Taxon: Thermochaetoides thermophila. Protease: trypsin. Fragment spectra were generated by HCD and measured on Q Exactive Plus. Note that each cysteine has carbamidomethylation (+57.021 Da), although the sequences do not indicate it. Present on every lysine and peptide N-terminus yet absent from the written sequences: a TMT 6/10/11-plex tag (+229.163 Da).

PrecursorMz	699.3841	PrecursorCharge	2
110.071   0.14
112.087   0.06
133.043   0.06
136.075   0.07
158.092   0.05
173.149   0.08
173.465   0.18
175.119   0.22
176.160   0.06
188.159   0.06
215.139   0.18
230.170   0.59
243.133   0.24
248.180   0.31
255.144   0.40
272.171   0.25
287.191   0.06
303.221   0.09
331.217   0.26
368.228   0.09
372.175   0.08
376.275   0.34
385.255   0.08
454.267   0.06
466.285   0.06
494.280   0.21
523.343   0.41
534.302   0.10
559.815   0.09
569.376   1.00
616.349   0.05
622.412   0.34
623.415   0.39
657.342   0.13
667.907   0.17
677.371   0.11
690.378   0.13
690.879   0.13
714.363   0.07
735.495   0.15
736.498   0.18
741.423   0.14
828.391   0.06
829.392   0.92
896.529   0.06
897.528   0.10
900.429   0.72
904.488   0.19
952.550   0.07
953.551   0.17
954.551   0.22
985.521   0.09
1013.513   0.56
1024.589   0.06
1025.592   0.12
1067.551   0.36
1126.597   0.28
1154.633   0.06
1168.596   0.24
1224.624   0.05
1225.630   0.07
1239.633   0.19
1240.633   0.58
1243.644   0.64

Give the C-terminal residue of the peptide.
That is arginine (R).

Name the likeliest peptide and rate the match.
TYYGDAILPR
Certainty: almost certain, 99%

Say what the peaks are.
- 112.087: imm. R-NH3
- 136.075: imm. Y
- 158.092: y1-NH3
- 175.119: y1
- 230.170: whole tag
- 255.144: y2-NH3
- 272.171: y2
- 303.221: a1
- 331.217: b1
- 368.228: y3-NH3
- 385.255: y3
- 466.285: a2
- 494.280: b2
- 569.376: y5
- 657.342: b3
- 690.378: prec-H2O 2+
- 690.879: prec-H2O 2+ iso1
- 714.363: b4
- 741.423: y7
- 829.392: b5
- 900.429: b6
- 904.488: y8
- 985.521: a7
- 1013.513: b7
- 1067.551: y9
- 1126.597: b8

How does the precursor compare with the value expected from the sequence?
The mass error is -1.2 ppm, as the calculated m/z is 699.3850.

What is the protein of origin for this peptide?
Fumarylacetoacetase-like C-terminal domain-containing protein (CTHT_0057330, G0SCI3, Chaetomium thermophilum), residues 17 to 26.

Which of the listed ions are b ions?
b1, b2, b3, b4, b5, b6, b7 and b8.